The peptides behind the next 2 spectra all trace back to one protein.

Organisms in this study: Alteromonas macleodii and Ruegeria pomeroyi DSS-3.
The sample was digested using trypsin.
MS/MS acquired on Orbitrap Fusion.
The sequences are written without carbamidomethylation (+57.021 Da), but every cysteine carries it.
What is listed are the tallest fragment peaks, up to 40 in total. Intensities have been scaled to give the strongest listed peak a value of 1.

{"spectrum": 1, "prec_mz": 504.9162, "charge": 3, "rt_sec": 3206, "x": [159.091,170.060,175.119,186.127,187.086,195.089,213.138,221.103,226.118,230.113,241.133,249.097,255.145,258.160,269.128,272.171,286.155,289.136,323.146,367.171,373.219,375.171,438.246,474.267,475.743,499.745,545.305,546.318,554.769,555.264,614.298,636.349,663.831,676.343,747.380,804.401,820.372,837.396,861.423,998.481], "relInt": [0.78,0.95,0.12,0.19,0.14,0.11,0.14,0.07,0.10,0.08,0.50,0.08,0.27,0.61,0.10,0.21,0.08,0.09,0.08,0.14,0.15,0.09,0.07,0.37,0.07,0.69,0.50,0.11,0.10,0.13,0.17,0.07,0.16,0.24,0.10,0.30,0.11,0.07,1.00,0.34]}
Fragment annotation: 159.091 = imm W; 175.119 = y1; 195.089 = HG internal; 230.113 = TQ internal; 255.145 = y2-NH3; 258.160 = a2; 272.171 = y2; 286.155 = b2; 323.146 = QHG internal; 367.171 = TQH internal; 373.219 = y3; 375.171 = b7-NH3^2; 474.267 = y4; 499.745 = y10^2; 545.305 = y5; 554.769 = y11-H2O^2; 555.264 = y11-NH3^2; 614.298 = y12^2; 663.831 = y13^2; 676.343 = y6; 747.380 = y7; 804.401 = y8; 820.372 = b8-NH3; 837.396 = b8; 861.423 = y9; 998.481 = y10
Best candidate: WVTQHGGAMATTPR - confident

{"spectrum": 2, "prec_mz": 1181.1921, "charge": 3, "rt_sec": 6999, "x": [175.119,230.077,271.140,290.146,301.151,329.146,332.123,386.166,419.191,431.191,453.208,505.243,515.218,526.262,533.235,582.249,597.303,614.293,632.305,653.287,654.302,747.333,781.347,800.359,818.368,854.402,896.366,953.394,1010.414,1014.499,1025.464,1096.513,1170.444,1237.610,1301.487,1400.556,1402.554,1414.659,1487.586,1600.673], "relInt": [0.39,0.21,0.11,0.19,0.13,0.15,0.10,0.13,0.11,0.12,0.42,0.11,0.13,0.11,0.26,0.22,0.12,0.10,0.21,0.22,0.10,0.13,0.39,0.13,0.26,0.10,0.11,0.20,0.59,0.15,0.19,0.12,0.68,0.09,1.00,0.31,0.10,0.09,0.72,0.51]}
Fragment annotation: 175.119 = y1; 230.077 = b3; 271.140 = NGV internal; 290.146 = y2; 301.151 = a4; 329.146 = b4; 386.166 = b5; 419.191 = GFVD internal; 453.208 = y3; 505.243 = a6; 526.262 = PVSGGQ internal; 533.235 = b6; 582.249 = y4; 614.293 = b7-H2O; 632.305 = b7; 653.287 = y5; 747.333 = b8; 781.347 = y6; 800.359 = b9-H2O; 818.368 = b9; 896.366 = y7; 953.394 = y8; 1010.414 = y9; 1170.444 = y10; 1301.487 = y11; 1400.556 = y12; 1414.659 = b16; 1487.586 = y13; 1600.673 = y14
Best candidate: DGGVGFVDAPVSGGQAGAENGVLSVMCGGDQAEYDR - confident

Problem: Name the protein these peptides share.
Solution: 6-phosphogluconate dehydrogenase domain protein (SPO0792, Q5LVB0, Ruegeria pomeroyi).

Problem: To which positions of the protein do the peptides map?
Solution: WVTQHGGAMATTPR (40-53), DGGVGFVDAPVSGGQAGAENGVLSVMCGGDQAEYDR (112-147).

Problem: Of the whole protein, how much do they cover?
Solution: Out of 290 residues, 50; that is 17%.